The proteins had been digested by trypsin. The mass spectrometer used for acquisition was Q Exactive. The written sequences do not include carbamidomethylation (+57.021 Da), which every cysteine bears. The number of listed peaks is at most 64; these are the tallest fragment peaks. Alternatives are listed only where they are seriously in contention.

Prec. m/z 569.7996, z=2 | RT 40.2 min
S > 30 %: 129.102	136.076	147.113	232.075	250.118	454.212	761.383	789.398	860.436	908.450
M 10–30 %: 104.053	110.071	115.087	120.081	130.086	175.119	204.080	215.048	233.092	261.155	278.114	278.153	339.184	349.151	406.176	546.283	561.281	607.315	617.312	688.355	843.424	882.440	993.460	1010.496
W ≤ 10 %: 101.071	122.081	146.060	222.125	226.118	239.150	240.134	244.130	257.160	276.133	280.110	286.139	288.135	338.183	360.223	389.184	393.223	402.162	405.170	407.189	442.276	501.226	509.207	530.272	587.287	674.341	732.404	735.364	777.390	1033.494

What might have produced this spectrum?
1. KQFQTVEMK 99%

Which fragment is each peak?
147.113 [y1], 278.153 [y2], 407.189 [y3], 607.315 [y5], 735.364 [y6], 882.440 [y7], 1010.496 [y8], 257.160 [b2], 732.404 [b6], 129.102 [y1-H2O], 130.086 [y1-NH3], 389.184 [y3-H2O], 993.460 [y8-NH3], 239.150 [b2-H2O], 240.134 [b2-NH3], 843.424 [b7-H2O], 561.281 [prec-NH3++], 101.071 [immonium Q], 104.053 [immonium M], 120.081 [immonium F]

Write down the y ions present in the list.
y1, y2, y3, y5, y6, y7 and y8.

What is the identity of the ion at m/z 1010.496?
The ion observed at m/z 1010.496 is y8. It represents the last 8 residues (QFQTVEMK), charge 1+.